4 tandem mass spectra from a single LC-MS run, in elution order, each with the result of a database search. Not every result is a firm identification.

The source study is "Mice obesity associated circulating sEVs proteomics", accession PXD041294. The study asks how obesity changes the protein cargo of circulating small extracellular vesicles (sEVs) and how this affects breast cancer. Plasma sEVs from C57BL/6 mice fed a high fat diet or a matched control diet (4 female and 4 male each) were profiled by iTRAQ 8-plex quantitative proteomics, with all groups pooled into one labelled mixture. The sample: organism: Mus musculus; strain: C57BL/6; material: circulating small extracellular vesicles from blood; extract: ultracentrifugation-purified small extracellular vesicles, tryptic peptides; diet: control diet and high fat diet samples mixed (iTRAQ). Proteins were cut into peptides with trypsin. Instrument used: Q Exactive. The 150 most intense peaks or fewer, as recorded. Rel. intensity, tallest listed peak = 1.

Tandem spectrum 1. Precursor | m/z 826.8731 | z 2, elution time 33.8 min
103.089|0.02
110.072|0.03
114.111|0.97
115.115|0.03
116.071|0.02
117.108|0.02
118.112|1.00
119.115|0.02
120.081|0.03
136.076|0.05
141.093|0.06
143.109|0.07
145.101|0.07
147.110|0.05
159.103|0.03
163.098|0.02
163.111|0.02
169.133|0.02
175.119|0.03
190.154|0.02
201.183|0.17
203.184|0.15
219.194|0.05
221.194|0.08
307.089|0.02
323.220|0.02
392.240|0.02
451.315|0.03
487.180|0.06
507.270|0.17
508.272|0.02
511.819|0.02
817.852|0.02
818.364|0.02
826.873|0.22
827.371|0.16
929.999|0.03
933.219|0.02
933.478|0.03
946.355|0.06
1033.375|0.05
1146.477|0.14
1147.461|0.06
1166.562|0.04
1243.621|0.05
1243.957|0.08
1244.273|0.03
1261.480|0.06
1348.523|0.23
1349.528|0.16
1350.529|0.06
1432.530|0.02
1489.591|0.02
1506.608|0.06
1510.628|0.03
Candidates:
  [+304.2054]-SDISAQMEYC[+45.9877]R (prob. 80%)
Matched peaks: 175.119 = y1 | 487.180 = y3 | 946.355 = y7 | 1033.375 = y8 | 1146.477 = y9 | 1261.480 = y10 | 392.240 = b1 | 507.270 = b2 | 1166.562 = b8 | 307.089 = y2-17 | 817.852 = precursor-18^2 | 818.364 = precursor-17^2 | 826.873 = precursor^2 | 136.076 = Y immonium | 114.111 = reporter ion | 115.115 = reporter ion | 117.108 = reporter ion | 118.112 = reporter ion | 119.115 = reporter ion | 508.272 = b2 M+1 | 827.371 = precursor^2 M+1

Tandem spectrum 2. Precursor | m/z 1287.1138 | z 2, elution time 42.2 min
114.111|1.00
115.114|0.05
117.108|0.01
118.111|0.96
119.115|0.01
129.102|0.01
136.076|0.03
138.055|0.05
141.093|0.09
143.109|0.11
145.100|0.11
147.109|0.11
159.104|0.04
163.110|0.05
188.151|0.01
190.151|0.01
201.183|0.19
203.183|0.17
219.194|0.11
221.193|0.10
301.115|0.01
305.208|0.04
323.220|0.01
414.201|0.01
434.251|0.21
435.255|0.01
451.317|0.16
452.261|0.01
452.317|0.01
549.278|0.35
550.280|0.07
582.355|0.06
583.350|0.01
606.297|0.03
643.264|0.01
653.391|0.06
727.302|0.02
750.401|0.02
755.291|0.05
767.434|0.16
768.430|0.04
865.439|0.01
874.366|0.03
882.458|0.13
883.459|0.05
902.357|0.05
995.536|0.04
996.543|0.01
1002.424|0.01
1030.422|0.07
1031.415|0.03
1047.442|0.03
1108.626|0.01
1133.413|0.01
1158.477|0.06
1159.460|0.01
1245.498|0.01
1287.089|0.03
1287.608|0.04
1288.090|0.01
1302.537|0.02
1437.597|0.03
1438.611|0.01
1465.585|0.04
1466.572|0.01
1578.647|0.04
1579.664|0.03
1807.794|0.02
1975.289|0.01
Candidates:
  [+304.2054]-EN[+0.9840]GC[+45.9877]FQQSGYLLN[+0.9840]NAMK[+304.2054] (prob. 90%)
Matched peaks: 451.317 = y1 | 582.355 = y2 | 653.391 = y3 | 767.434 = y4 | 882.458 = y5 | 995.536 = y6 | 1108.626 = y7 | 434.251 = b1 | 549.278 = b2 | 606.297 = b3 | 755.291 = b4 | 902.357 = b5 | 1030.422 = b6 | 1158.477 = b7 | 1245.498 = b8 | 1302.537 = b9 | 1465.585 = b10 | 750.401 = y4-17 | 865.439 = y5-17 | 727.302 = a4 | 874.366 = a5 | 1002.424 = a6 | 1437.597 = a10 | 136.076 = Y immonium | 305.208 = whole tag | 114.111 = reporter ion | 115.114 = reporter ion | 117.108 = reporter ion | 118.111 = reporter ion | 119.115 = reporter ion | 435.255 = b1 M+1 | 452.317 = y1 M+1 | 550.280 = b2 M+1 | 883.459 = y5 M+1 | 996.543 = y6 M+1 | 1438.611 = a10 M+1

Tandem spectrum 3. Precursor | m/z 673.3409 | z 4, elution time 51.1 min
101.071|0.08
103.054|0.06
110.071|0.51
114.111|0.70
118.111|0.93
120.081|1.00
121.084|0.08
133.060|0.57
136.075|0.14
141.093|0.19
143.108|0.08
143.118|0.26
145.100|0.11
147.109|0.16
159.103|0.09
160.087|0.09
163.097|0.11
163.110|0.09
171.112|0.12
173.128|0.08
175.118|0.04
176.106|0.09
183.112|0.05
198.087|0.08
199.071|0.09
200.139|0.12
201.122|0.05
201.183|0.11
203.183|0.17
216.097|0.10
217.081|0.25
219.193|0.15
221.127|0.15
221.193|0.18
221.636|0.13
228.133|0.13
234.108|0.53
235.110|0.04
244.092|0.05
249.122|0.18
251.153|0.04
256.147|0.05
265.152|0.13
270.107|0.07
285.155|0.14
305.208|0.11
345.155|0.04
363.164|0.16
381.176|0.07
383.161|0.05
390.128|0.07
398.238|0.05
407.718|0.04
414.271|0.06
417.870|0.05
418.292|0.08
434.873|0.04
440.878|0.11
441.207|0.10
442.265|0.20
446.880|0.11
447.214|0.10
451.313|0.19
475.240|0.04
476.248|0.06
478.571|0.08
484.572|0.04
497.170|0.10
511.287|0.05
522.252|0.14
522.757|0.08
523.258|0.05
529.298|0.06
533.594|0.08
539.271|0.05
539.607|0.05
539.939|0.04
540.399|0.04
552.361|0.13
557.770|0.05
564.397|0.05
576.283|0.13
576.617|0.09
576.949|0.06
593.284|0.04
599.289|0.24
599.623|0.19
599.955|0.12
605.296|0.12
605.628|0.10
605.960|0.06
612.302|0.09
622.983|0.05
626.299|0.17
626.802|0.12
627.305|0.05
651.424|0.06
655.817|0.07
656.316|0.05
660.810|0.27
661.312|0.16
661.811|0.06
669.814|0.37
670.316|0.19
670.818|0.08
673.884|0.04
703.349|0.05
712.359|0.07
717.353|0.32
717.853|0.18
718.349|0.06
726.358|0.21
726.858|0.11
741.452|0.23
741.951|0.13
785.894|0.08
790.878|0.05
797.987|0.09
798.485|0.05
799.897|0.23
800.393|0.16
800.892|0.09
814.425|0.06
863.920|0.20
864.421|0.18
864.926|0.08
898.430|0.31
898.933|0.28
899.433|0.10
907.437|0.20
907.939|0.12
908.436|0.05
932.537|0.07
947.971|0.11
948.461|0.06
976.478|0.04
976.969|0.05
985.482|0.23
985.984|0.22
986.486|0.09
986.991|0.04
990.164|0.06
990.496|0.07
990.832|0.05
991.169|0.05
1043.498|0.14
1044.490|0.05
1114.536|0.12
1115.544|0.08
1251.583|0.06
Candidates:
  [iTRAQ8plex]-HSLGDNDAHSIFQSVGINIFTN (prob. 99%)
PTMs: an iTRAQ 8-plex tag on the N-terminus | Calculated monoisotopic mass: 2689.3403 Da | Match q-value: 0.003
Matched peaks: 133.060 = y1 | 234.108 = y2 | 381.176 = y3 | 442.265 = b1 | 221.636 = b1^2 | 529.298 = b2 | 265.152 = b2^2 | 814.425 = b5 | 407.718 = b5^2 | 1043.498 = b7 | 522.252 = b7^2 | 1114.536 = b8 | 557.770 = b8^2 | 1251.583 = b9 | 626.299 = b9^2 | 417.870 = b9^3 | 669.814 = b10^2 | 446.880 = b10^3 | 726.358 = b11^2 | 484.572 = b11^3 | 799.897 = b12^2 | 533.594 = b12^3 | 863.920 = b13^2 | 576.283 = b13^3 | 907.437 = b14^2 | 605.296 = b14^3 | 985.482 = b16^2 | 216.097 = y2-18 | 217.081 = y2-17 | 363.164 = y3-18 | 476.248 = y4-18 | 511.287 = b2-18 | 256.147 = b2-18^2 | 660.810 = b10-18^2 | 717.353 = b11-18^2 | 790.878 = b12-18^2 | 898.430 = b14-18^2 | 947.971 = b15-18^2 | 976.478 = b16-18^2 | 414.271 = a1 | 143.118 = int LG-28 | 171.112 = int LG | 173.128 = int SL-28 | 183.112 = int SL-18 | 200.139 = int IN-28 | 201.122 = int SL | 221.127 = int FT-28 | 228.133 = int IN | 249.122 = int FT | 285.155 = int GIN | 398.238 = int GINI | 101.071 = Q immonium | 110.071 = H immonium | 305.208 = whole tag | 114.111 = reporter ion | 118.111 = reporter ion | 235.110 = y2 M+1 | 447.214 = b10^3 M+1 | 522.757 = b7^2 M+1 | 523.258 = b7^2 M+2 | 576.617 = b13^3 M+1 | 576.949 = b13^3 M+2 | 605.628 = b14^3 M+1 | 605.960 = b14^3 M+2 | 626.802 = b9^2 M+1 | 627.305 = b9^2 M+2 | 661.312 = b10-18^2 M+1 | 661.811 = b10-18^2 M+2 | 670.316 = b10^2 M+1 | 670.818 = b10^2 M+2 | 717.853 = b11-18^2 M+1 | 718.349 = b11-18^2 M+2 | 726.858 = b11^2 M+1 | 800.393 = b12^2 M+1 | 800.892 = b12^2 M+2 | 864.421 = b13^2 M+1 | 864.926 = b13^2 M+2 | 898.933 = b14-18^2 M+1 | 899.433 = b14-18^2 M+2 | 907.939 = b14^2 M+1 | 908.436 = b14^2 M+2 | 985.984 = b16^2 M+1 | 986.486 = b16^2 M+2 | 986.991 = b16^2 M+3 | 1115.544 = b8 M+1

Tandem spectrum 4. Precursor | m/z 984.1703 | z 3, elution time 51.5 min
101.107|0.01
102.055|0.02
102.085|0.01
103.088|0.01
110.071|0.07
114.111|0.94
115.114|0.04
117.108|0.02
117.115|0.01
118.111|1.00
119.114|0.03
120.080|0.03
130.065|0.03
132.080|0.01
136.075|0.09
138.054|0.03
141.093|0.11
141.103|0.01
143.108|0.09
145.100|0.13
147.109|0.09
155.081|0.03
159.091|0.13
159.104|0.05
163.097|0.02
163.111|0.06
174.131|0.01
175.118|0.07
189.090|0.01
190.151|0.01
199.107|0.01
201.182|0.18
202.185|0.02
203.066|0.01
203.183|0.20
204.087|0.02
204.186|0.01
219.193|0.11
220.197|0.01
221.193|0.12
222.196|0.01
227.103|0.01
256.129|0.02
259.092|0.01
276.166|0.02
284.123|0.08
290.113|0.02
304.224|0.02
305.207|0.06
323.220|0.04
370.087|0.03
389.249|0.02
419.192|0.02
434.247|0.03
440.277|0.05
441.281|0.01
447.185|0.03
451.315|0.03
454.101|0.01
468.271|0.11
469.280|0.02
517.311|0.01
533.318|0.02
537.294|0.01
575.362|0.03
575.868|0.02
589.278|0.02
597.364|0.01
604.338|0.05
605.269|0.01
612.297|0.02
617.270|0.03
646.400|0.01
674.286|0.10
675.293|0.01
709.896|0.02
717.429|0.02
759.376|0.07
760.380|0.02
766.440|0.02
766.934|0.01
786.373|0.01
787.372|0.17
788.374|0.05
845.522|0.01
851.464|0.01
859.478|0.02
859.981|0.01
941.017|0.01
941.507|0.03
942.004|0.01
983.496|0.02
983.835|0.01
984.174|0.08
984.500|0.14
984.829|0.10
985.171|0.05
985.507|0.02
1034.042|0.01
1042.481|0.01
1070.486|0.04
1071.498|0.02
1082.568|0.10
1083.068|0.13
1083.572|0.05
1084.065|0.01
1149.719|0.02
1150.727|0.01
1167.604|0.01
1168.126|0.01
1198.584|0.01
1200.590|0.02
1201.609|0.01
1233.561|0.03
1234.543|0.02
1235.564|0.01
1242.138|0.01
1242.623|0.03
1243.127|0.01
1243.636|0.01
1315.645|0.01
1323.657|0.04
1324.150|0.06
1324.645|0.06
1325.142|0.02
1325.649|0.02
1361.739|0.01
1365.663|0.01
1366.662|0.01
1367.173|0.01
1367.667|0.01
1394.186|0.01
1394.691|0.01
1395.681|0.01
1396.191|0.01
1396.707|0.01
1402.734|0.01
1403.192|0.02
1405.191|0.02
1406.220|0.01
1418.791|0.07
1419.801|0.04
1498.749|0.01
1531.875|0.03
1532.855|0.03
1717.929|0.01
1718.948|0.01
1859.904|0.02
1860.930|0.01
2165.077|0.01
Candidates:
  [+304.2054]-YC[+45.9877]GLPGEYWLGN[-17.0265]DK[+304.2054]ISQLTR (prob. 40%)
Matched peaks: 175.118 = y1 | 276.166 = y2 | 389.249 = y3 | 517.311 = y4 | 604.338 = y5 | 717.429 = y6 | 1149.719 = y7 | 575.362 = y7^2 | 1361.739 = y9 | 1418.791 = y10 | 709.896 = y10^2 | 1531.875 = y11 | 766.440 = y11^2 | 1717.929 = y12 | 859.478 = y12^2 | 941.017 = y13^2 | 1034.042 = y15^2 | 1082.568 = y16^2 | 1167.604 = y18^2 | 1242.138 = y19^2 | 468.271 = b1 | 617.270 = b2 | 674.286 = b3 | 787.372 = b4 | 1070.486 = b7 | 1233.561 = b8 | 440.277 = a1 | 589.278 = a2 | 759.376 = a4 | 984.174 = precursor^3 | 284.123 = int PGE | 447.185 = int PGEY | 102.055 = E immonium | 136.075 = Y immonium | 159.091 = W immonium | 114.111 = reporter ion | 115.114 = reporter ion | 117.108 = reporter ion | 117.115 = reporter ion | 118.111 = reporter ion | 119.114 = reporter ion | 441.281 = a1 M+1 | 575.868 = y7^2 M+1 | 675.293 = b3 M+1 | 760.380 = a4 M+1 | 766.934 = y11^2 M+1 | 788.374 = b4 M+1 | 859.981 = y12^2 M+1 | 984.500 = precursor^3 M+1 | 984.829 = precursor^3 M+2 | 985.171 = precursor^3 M+3 | 1071.498 = b7 M+1 | 1083.068 = y16^2 M+1 | 1083.572 = y16^2 M+2 | 1084.065 = y16^2 M+3 | 1150.727 = y7 M+1 | 1419.801 = y10 M+1